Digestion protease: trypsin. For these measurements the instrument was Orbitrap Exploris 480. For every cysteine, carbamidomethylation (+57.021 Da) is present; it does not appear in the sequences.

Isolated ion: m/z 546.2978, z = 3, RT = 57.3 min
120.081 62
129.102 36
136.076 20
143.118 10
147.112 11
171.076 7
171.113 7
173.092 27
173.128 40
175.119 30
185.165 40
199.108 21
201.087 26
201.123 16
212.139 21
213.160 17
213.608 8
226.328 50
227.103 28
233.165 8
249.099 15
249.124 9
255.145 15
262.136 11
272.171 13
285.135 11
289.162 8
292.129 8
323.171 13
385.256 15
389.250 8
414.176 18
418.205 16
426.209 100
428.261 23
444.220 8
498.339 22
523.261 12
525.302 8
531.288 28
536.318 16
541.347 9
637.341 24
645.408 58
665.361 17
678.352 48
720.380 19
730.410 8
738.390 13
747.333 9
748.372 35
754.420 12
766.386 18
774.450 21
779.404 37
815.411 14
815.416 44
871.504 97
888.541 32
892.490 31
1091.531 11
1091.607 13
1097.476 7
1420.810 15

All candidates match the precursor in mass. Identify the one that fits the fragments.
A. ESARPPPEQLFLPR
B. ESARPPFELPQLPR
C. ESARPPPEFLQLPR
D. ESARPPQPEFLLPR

Best fit: D

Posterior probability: 0.99
Ion assignments:
ion	m/z
immonium F	120.081
y1	175.119
b4-H2O++	213.608
y2-NH3	255.145
b5-H2O++	262.136
y2	272.171
int(PPQ)	323.171
y3	385.256
b4-H2O	426.209
b4	444.220
y4	498.339
b5-H2O	523.261
y5	645.408
a7	738.390
b7-H2O	748.372
y13++	754.420
b7	766.386
y6	774.450
y7	871.504
y12	1420.810